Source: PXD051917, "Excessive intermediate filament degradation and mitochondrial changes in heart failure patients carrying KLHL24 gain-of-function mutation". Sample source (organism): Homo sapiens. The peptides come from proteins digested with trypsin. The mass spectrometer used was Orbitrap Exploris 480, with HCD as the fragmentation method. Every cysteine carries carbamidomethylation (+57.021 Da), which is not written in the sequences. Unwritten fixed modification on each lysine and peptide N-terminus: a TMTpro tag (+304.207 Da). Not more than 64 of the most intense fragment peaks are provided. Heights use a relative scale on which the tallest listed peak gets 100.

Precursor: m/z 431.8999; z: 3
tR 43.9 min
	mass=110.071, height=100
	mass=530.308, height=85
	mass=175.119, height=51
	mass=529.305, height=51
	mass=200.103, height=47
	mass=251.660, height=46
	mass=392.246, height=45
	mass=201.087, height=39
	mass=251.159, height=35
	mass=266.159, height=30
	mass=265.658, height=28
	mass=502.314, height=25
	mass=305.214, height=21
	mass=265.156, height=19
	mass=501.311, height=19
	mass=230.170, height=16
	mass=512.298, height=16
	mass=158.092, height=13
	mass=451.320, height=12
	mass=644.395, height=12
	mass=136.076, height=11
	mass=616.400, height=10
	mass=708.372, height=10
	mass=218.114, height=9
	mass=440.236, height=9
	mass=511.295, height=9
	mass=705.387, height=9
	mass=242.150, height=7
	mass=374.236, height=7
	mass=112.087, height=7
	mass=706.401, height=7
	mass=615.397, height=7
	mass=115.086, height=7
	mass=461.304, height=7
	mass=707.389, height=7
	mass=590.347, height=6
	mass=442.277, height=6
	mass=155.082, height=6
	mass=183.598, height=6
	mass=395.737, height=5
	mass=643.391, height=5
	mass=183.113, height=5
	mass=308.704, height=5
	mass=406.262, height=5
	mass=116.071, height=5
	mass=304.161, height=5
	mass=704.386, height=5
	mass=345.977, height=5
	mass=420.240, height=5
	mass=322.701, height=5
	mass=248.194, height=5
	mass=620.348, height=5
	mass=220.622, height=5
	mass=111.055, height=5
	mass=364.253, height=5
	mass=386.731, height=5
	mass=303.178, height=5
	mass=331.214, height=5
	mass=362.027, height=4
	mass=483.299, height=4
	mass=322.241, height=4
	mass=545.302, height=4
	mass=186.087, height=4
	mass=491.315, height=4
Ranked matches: {"VGETYHQR": "60%", "DERREER": "5%"}
The fragments do not clearly separate these candidates.
Precursor neutral mass: 1292.678 Da
Fragment matches for the first candidate:
	mass=110.071, height=100 H immonium
	mass=530.308, height=85 none
	mass=175.119, height=51 y1
	mass=529.305, height=51 none
	mass=200.103, height=47 none
	mass=251.660, height=46 none
	mass=392.246, height=45 none
	mass=201.087, height=39 none
	mass=251.159, height=35 none
	mass=266.159, height=30 none
	mass=265.658, height=28 none
	mass=502.314, height=25 none
	mass=305.214, height=21 intact tag
	mass=265.156, height=19 none
	mass=501.311, height=19 none
	mass=230.170, height=16 none
	mass=512.298, height=16 none
	mass=158.092, height=13 y1-17
	mass=451.320, height=12 none
	mass=644.395, height=12 none
	mass=136.076, height=11 Y immonium
	mass=616.400, height=10 none
	mass=708.372, height=10 none
	mass=218.114, height=9 none
	mass=440.236, height=9 y3
	mass=511.295, height=9 none
	mass=705.387, height=9 none
	mass=242.150, height=7 none
	mass=374.236, height=7 none
	mass=112.087, height=7 R-17 immonium
	mass=706.401, height=7 none
	mass=615.397, height=7 none
	mass=115.086, height=7 none
	mass=461.304, height=7 b2
	mass=707.389, height=7 none
	mass=590.347, height=6 b3
	mass=442.277, height=6 none
	mass=155.082, height=6 none
	mass=183.598, height=6 none
	mass=395.737, height=5 none
	mass=643.391, height=5 none
	mass=183.113, height=5 none
	mass=308.704, height=5 none
	mass=406.262, height=5 none
	mass=116.071, height=5 none
	mass=304.161, height=5 none
	mass=704.386, height=5 none
	mass=345.977, height=5 none
	mass=420.240, height=5 none
	mass=322.701, height=5 none
	mass=248.194, height=5 none
	mass=620.348, height=5 none
	mass=220.622, height=5 y3^2
	mass=111.055, height=5 none
	mass=364.253, height=5 none
	mass=386.731, height=5 none
	mass=303.178, height=5 y2
	mass=331.214, height=5 none
	mass=362.027, height=4 none
	mass=483.299, height=4 none
	mass=322.241, height=4 none
	mass=545.302, height=4 none
	mass=186.087, height=4 none
	mass=491.315, height=4 none